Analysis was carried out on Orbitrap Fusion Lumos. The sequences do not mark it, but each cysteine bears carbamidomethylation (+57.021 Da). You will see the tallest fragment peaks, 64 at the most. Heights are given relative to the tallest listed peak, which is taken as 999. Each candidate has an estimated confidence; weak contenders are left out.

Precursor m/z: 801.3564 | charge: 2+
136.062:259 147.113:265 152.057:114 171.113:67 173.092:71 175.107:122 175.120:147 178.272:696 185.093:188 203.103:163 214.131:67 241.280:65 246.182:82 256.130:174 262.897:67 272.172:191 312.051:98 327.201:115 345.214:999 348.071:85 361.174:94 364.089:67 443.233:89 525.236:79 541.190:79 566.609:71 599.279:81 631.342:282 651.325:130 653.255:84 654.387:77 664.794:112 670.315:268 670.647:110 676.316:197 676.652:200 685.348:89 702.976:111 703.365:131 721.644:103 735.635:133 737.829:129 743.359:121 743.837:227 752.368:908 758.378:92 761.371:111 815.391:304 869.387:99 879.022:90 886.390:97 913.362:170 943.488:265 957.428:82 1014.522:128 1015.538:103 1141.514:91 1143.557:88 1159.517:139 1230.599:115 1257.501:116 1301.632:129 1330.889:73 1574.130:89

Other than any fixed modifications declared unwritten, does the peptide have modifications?
Yep: phosphorylation on S8.

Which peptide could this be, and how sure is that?
  TTASEAKS(ph)DTGQPTK [98%]

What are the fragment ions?
147.113,y1
173.092,TA internal
175.107,a2
185.093,b2-H2O
203.103,b2
256.130,b3-H2O
327.201,y3-H2O
345.214,y3
361.174,b4
631.342,y6
651.325,y13-H3PO4++
664.794,y12++
752.368,p-H3PO4++
815.391,y8-H3PO4
913.362,y8
943.488,y9-H3PO4
1014.522,y10-H3PO4
1015.538,y10-H3PO4 isotope
1143.557,y11-H3PO4
1159.517,b12-H3PO4
1230.599,y12-H3PO4
1257.501,b12
1301.632,y13-H3PO4